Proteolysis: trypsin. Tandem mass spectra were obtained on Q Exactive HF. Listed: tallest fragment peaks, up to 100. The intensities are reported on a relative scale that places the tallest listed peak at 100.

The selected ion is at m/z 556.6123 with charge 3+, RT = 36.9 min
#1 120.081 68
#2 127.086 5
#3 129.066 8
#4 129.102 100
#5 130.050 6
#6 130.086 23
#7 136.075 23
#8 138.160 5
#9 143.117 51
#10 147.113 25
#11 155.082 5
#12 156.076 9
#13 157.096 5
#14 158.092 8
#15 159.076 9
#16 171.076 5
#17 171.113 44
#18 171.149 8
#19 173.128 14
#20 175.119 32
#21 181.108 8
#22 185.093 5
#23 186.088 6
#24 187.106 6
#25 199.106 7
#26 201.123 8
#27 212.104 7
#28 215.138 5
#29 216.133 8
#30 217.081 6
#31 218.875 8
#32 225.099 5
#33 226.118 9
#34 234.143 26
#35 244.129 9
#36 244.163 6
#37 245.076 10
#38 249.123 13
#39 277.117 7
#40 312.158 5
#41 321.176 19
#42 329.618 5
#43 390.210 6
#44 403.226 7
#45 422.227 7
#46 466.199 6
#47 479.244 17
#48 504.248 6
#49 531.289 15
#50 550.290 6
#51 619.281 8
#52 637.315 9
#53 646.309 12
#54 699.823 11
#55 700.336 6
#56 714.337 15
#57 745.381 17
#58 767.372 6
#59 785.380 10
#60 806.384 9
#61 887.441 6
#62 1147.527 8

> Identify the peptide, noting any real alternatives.
VAVVERDDFSAGTSSK (99%)

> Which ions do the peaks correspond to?
129.102 [y1-H2O], 120.081 [F immonium], 143.117 [a2], 171.113 [b2], 234.143 [y2], 147.113 [y1], 130.086 [y1-NH3], 321.176 [y3], 479.244 [y5], 699.823 [y13++], 637.315 [y7], 216.133 [y2-H2O], 422.227 [y4], 550.290 [y6]

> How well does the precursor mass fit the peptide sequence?
Error -0.7 ppm vs. calculated m/z 556.6127.

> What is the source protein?
Glycerol-3-phosphate dehydrogenase (Aud_008680, A0A8H3SJ18, Aspergillus udagawae), residues 108 to 123; it is shared, with other genes numbering 3.